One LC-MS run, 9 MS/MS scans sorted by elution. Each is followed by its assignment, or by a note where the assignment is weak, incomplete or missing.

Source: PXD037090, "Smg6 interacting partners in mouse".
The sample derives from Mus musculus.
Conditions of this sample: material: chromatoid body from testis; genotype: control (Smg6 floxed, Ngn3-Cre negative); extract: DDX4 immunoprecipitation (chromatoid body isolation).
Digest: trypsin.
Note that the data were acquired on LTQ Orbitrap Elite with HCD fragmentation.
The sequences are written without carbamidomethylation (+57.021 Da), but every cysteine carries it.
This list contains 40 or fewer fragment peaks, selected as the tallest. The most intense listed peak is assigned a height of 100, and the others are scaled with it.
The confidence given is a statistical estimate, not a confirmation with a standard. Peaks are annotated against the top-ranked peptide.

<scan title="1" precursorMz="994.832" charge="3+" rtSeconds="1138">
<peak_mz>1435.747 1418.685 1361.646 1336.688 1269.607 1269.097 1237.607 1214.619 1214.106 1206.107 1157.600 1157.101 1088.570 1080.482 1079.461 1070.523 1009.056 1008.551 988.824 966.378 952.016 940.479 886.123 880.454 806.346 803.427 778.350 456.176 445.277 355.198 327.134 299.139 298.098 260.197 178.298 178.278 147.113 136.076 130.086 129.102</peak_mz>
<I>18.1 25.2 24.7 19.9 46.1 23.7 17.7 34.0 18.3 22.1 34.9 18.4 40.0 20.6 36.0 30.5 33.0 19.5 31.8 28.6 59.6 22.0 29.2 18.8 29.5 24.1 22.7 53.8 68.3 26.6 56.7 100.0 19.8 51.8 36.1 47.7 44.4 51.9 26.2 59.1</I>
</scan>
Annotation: y1-H2O at 129.102, y1-NH3 at 130.086, imm. Y at 136.076, y1 at 147.113, y2 at 260.197, int HC at 298.098, a2 at 299.139, b2 at 327.134, int PEK at 355.198, y4 at 445.277, b3 at 456.176, a6 at 778.350, y8 at 803.427, b6 at 806.346, y17++ at 952.016, b7 at 966.378, prec-NH3+++ at 988.824, y18++ at 1008.551, y18++ 13C at 1009.056, b8 at 1079.461, y19++ at 1088.570, y20++ at 1157.101, y20++ 13C at 1157.600, y11 at 1237.607, b21++ at 1269.097, b21++ 13C at 1269.607, y12 at 1336.688, b23++ at 1361.646, y13 at 1435.747
Suggested sequence: YYEVNHCLPEKIVVYRDGVSDGQLK via the M+1 peak
Estimated confidence: 0.99
Protein: Piwi-like protein 2 (Piwil2, Q8CDG1)

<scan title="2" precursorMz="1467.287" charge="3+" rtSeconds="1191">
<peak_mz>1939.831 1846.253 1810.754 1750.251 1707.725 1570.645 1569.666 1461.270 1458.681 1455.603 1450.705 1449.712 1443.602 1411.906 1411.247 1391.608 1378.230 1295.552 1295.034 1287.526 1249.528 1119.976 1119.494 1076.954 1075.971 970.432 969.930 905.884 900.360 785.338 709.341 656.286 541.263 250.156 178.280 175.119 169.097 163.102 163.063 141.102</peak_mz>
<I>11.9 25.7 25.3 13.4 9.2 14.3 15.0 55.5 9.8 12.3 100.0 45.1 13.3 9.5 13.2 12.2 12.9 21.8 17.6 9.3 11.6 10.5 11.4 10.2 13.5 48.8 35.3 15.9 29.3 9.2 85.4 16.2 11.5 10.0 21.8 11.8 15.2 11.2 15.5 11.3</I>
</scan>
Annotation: a2 at 141.102, b2 at 169.097, y1 at 175.119, b3-H2O at 250.156, b6 at 541.263, b7 at 656.286, y5 at 709.341, b8 at 785.338, b9 at 900.360, y16++ at 905.884, y17++ at 969.930, y17++ 13C at 970.432, y19++ at 1075.971, y20++ at 1119.494, b24++ at 1295.034, y11-NH3 at 1295.552, y25++ at 1455.603, prec-NH3+++ at 1461.270, y13 at 1569.666, b30-H2O++ at 1570.645, y31++ at 1750.251, y16 at 1810.754
Suggested sequence: APVGTDDEDSGSATWEEREESPDKPGSPCASCGLDGQWYR via the M+1 peak
Estimated confidence: 0.90
Protein: Tudor domain-containing protein 6 (Tdrd6, P61407)

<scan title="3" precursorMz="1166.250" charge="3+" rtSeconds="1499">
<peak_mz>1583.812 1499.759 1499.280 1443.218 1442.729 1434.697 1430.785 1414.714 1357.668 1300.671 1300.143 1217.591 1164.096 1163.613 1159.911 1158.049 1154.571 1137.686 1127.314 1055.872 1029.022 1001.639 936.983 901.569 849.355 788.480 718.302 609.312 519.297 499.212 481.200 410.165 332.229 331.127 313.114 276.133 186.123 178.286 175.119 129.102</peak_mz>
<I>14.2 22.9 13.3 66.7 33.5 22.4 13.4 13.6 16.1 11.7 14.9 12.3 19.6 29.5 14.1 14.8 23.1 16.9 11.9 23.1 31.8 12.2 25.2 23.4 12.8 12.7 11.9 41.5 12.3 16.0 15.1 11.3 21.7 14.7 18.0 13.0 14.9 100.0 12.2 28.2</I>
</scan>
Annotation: y1-H2O at 129.102, b3-H2O at 313.114, b3 at 331.127, y3 at 332.229, b4-H2O at 410.165, b5-H2O at 481.200, b5 at 499.212, y7 at 788.480, y8 at 901.569, y28+++ at 1055.872, y10 at 1137.686, prec-H2O+++ at 1159.911, y20++ at 1163.613, y22++ at 1300.143, y23++ at 1357.668, y25++ at 1442.729, y26++ at 1499.280
Suggested sequence: ESNPALGIDCLHKGSNDMQYQHVIETLIGKK via the M+1 peak
Estimated confidence: 0.80
Runners-up: ESNPALGIDCLHKGSN(deam)DMQYQHVIETLIGKK (prob. 0.05)
Protein: T-complex protein 1 subunit epsilon (Cct5, P80316)

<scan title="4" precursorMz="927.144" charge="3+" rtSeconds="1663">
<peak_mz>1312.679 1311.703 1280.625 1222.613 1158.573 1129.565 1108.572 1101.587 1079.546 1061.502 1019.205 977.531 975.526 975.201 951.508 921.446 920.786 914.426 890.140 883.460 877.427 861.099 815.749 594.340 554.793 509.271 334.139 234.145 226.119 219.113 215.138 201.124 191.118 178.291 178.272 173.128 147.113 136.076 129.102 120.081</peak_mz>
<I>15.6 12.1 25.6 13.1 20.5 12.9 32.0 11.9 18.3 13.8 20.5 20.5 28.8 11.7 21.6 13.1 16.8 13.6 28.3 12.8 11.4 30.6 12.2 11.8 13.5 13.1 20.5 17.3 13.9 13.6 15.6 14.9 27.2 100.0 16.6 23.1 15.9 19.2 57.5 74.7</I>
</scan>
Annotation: imm. F at 120.081, y1-H2O at 129.102, imm. Y at 136.076, y1 at 147.113, b3-H2O at 226.119, y9++ at 554.793, y7 at 883.460, y9 at 1108.572, b13 at 1311.703
Suggested sequence: AATKLENLGNALDVMEPQNAQLFYK via the M+1 peak
Estimated confidence: 0.60

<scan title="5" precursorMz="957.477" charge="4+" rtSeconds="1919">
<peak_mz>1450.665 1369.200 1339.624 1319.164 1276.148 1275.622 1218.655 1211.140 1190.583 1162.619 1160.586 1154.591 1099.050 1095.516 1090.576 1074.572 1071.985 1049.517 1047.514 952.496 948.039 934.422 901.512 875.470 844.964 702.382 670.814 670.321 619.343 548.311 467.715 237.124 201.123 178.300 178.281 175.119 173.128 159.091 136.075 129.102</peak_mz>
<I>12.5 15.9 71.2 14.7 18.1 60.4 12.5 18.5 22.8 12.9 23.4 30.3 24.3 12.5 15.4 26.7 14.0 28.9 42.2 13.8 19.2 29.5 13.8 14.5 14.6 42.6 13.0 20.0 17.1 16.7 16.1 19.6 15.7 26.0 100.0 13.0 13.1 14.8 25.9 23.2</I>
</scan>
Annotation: y1-H2O at 129.102, imm. Y at 136.075, int SI-CO at 173.128, int SI at 201.123, b8++ at 467.715, y11++ at 670.321, y6 at 702.382, b8 at 934.422, b9 at 1047.514, y18++ at 1049.517, y19++ at 1099.050, b10 at 1160.586, b11 at 1275.622, y23++ at 1276.148, y11 at 1339.624, y12-NH3 at 1450.665
Suggested sequence: YCVRPNSGIIDPGSIVTVSVMLQPFDYDPNEKSK via the M+1 peak
Estimated confidence: 0.90
Protein: Vesicle-associated membrane protein-associated protein A (Vapa, Q9WV55)

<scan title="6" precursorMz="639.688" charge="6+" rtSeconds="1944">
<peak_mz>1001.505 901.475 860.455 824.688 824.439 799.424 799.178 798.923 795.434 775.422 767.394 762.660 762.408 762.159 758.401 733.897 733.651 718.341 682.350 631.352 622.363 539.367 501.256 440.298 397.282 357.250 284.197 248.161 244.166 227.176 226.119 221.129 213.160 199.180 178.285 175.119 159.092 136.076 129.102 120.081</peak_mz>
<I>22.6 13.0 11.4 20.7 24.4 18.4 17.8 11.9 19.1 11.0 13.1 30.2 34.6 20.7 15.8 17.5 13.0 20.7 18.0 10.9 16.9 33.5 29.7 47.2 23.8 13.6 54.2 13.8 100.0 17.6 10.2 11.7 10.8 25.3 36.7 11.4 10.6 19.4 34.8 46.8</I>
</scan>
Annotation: b2-NH3++ at 120.081, y1-H2O at 129.102, imm. Y at 136.076, y2 at 248.161, int VAL at 284.197, b4 at 440.298, y8++ at 501.256, b5 at 539.367, y6 at 767.394, b15-NH3++ at 795.434, y8 at 1001.505
Suggested sequence: RVALVTFNSAAHNKPSLIRDLLDSVLPHLYNETK via the M+1 peak
Estimated confidence: 0.60

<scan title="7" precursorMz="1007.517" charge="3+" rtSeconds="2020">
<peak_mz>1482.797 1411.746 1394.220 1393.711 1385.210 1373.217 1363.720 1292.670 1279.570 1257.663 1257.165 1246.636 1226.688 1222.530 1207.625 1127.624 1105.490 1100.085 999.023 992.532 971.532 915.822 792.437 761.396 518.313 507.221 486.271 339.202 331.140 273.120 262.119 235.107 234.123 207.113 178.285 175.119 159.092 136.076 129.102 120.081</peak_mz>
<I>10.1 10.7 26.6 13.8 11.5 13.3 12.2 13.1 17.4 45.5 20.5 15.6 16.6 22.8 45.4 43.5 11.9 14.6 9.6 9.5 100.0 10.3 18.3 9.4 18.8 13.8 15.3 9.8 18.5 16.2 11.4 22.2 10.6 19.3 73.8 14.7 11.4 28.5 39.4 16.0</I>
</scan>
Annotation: imm. Y at 136.076, y1 at 175.119, a2 at 207.113, b2 at 235.107, int ASN at 273.120, int PLQ at 339.202, y8++ at 486.271, b5 at 507.221, y4 at 518.313, y6 at 761.396, y8 at 971.532, y10 at 1127.624, y22++ at 1207.625, y11 at 1226.688, y23++ at 1257.165, y23++ 13C at 1257.663, y24++ at 1292.670, y14 at 1482.797
Suggested sequence: YASNAVSESMIREVAGQVGVPLQDLMVR via the M+1 peak
Estimated confidence: 0.90

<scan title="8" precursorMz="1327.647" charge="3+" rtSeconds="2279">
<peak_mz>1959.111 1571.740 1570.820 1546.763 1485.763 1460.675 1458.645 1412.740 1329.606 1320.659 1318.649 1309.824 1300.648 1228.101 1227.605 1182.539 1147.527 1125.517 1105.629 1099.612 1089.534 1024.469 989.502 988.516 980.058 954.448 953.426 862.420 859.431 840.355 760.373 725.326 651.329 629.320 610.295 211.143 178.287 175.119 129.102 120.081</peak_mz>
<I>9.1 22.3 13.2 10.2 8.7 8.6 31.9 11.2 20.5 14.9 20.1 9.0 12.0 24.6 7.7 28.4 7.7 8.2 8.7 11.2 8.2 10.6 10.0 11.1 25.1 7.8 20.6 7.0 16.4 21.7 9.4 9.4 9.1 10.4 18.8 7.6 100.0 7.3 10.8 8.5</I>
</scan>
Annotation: imm. F at 120.081, y1 at 175.119, y5 at 610.295, b7 at 629.320, y6 at 725.326, b8 at 760.373, y7 at 840.355, b9 at 859.431, y16-H2O++ at 862.420, y8 at 953.426, b20-NH3++ at 989.502, y9 at 1024.469, b11 at 1089.534, y10 at 1125.517, y11 at 1182.539, b13-H2O at 1227.605, y12 at 1329.606, y13 at 1458.645, b16 at 1546.763, b31++ at 1570.820, y14 at 1571.740
Suggested sequence: GGGKTEVMVTEGVTTVAYTLDEGLIEFGTAIDDGNYTR via the M+1 peak
Estimated confidence: 0.90
Protein: Intraflagellar transport protein 172 homolog (Ift172, Q6VH22)

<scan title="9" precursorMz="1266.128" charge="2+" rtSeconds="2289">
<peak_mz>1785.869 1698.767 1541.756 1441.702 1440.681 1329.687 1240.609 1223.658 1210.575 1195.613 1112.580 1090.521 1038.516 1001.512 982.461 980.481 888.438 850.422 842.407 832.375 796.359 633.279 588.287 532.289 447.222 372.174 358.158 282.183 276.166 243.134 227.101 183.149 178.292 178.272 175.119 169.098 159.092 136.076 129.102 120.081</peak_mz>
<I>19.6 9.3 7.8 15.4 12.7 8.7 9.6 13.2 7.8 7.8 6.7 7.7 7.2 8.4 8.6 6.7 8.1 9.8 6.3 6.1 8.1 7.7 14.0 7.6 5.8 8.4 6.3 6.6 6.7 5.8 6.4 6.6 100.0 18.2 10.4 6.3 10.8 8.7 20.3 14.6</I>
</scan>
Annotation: imm. F at 120.081, imm. Y at 136.076, y1 at 175.119, y2 at 276.166, b5 at 633.279, y7 at 850.422, b10 at 1090.521, y10 at 1240.609, y12 at 1440.681
Suggested sequence: FQEDLISSAVAELNYGLCLMTR via the M+1 peak
Estimated confidence: 0.80